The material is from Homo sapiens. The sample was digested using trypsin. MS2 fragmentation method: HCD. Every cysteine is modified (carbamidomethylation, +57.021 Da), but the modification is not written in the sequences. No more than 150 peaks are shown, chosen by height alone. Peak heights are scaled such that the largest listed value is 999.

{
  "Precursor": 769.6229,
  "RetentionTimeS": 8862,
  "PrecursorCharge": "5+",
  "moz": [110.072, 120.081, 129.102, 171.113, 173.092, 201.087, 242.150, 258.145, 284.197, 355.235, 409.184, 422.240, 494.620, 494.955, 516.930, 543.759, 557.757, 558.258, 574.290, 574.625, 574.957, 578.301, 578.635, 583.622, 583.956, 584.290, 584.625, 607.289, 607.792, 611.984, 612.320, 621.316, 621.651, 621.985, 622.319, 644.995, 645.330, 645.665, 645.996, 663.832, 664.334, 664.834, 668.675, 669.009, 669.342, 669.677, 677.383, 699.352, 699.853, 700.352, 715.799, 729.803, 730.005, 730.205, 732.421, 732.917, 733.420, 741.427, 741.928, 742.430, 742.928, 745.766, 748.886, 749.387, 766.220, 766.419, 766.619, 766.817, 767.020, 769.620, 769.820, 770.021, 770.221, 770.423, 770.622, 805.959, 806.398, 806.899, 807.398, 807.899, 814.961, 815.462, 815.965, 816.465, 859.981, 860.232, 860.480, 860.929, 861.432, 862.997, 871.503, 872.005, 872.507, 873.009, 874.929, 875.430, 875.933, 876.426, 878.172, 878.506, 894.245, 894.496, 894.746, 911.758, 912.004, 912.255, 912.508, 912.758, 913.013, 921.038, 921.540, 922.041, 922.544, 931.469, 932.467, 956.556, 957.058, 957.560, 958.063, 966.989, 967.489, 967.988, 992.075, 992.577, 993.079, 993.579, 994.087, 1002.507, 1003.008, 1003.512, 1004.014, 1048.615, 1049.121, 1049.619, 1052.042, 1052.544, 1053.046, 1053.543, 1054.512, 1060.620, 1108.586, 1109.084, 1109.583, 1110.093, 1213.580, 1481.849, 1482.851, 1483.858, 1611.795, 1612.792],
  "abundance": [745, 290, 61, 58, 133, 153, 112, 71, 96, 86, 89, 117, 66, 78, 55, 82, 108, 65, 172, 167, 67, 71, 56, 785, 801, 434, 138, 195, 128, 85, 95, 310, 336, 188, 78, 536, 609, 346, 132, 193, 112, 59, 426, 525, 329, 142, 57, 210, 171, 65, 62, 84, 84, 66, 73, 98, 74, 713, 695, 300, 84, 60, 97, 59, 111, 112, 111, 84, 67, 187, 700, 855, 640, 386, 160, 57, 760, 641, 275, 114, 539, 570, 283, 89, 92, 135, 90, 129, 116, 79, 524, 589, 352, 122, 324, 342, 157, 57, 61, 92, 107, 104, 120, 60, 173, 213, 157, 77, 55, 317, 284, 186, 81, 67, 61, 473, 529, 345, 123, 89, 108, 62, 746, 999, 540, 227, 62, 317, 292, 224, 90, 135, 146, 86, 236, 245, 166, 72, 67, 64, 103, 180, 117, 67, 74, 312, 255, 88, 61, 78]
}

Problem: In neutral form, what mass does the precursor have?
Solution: It is 3843.078 Da, since (m/z − 1.00728) × 5 gives that value.

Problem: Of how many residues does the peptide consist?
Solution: 33 residues.

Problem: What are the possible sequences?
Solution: AEAHFERSWVLAVDHLAAVLFPTTLIRSYKFQK
Conf.: firm

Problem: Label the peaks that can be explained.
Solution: 422.24 [y3], 1481.85 [y12], 741.43 [y12++], 494.62 [y12+++], 814.96 [y13++], 871.50 [y14++], 921.04 [y15++], 956.56 [y16++], 992.08 [y17++], 1048.62 [y18++], 201.09 [b2], 409.18 [b4], 557.76 [b9++], 1213.58 [b10], 607.29 [b10++], 663.83 [b11++], 699.35 [b12++], 748.89 [b13++], 1611.80 [b14], 806.40 [b14++], 874.93 [b15++], 583.62 [b15+++], 931.47 [b16++], 621.32 [b16+++], 966.99 [b17++], 645.00 [b17+++], 1002.51 [b18++], 668.68 [b18+++], 1052.04 [b19++], 1108.59 [b20++], 129.10 [y1-H2O], 258.15 [y2-NH3], 732.42 [y12-H2O++], 732.92 [y12-NH3++], 805.96 [y13-H2O++], 863.00 [y14-NH3++], 173.09 [a2], 766.22 [p-NH3^5], 769.62 [p^5], 171.11 [int(AV)], 242.15 [int(AAV)], 284.20 [int(VLA)], 355.24 [int(LAAV)], 110.07 [Imm-H], 120.08 [Imm-F], 494.96 [y12+++ M+1], 558.26 [b9++ M+1], 583.96 [b15+++ M+1], 584.29 [b15+++ M+2], 584.63 [b15+++ M+3], 607.79 [b10++ M+1], 621.65 [b16+++ M+1], 621.99 [b16+++ M+2], 622.32 [b16+++ M+3], 645.33 [b17+++ M+1], 645.67 [b17+++ M+2], 646.00 [b17+++ M+3], 664.33 [b11++ M+1], 664.83 [b11++ M+2], 669.01 [b18+++ M+1], 669.34 [b18+++ M+2], 669.68 [b18+++ M+3], 699.85 [b12++ M+1], 700.35 [b12++ M+2], 733.42 [y12-NH3++ M+1], 741.93 [y12++ M+1], 742.43 [y12++ M+2], 742.93 [y12++ M+3], 749.39 [b13++ M+1], 766.42 [p-NH3^5 M+1], 766.62 [p-NH3^5 M+2], 766.82 [p-NH3^5 M+3], 769.82 [p^5 M+1], 770.02 [p^5 M+2], 770.22 [p^5 M+3], 806.90 [b14++ M+1], 807.40 [b14++ M+2], 807.90 [b14++ M+3], 815.46 [y13++ M+1], 815.97 [y13++ M+2], 816.47 [y13++ M+3], 872.01 [y14++ M+1], 872.51 [y14++ M+2], 873.01 [y14++ M+3], 875.43 [b15++ M+1], 875.93 [b15++ M+2], 921.54 [y15++ M+1], 922.04 [y15++ M+2], 922.54 [y15++ M+3], 957.06 [y16++ M+1], 957.56 [y16++ M+2], 958.06 [y16++ M+3], 967.49 [b17++ M+1], 967.99 [b17++ M+2], 992.58 [y17++ M+1], 993.08 [y17++ M+2], 993.58 [y17++ M+3], 1003.01 [b18++ M+1], 1003.51 [b18++ M+2], 1004.01 [b18++ M+3], 1049.12 [y18++ M+1], 1049.62 [y18++ M+2], 1052.54 [b19++ M+1], 1053.05 [b19++ M+2], 1053.54 [b19++ M+3], 1109.08 [b20++ M+1], 1109.58 [b20++ M+2], 1110.09 [b20++ M+3], 1482.85 [y12 M+1], 1483.86 [y12 M+2], 1612.79 [b14 M+1]

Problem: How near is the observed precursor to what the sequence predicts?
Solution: The calculated m/z is 769.6198, so the error is +4.1 ppm.

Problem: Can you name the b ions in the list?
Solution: b2, b4, b9, b10, b11, b12, b13, b14, b15, b16, b17, b18, b19 and b20.

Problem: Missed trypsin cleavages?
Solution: Yes, 3: after R7, R27 and K30.

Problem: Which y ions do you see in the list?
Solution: y3, y12, y13, y14, y15, y16, y17 and y18.